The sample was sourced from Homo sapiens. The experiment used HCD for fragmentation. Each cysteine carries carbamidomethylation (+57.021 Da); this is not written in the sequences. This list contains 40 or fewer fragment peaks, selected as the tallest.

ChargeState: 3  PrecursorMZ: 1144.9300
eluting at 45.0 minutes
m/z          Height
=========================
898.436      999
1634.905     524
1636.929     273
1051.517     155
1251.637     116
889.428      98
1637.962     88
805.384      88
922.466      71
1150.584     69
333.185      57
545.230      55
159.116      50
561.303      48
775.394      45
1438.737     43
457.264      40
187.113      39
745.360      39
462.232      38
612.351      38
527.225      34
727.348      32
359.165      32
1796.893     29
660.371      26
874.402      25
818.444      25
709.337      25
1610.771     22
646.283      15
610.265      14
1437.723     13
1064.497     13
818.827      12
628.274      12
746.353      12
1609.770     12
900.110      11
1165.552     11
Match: (ac)-TAIKRNNPRKFLRSVGDGETVEFDVVEGEK (60%)
Observed mass: 3431.768 Da
Assignments:
* 775.394 = y7
* 889.428 = y17-H2O 2+
* 922.466 = y8
* 1150.584 = y10
* 1637.962 = b13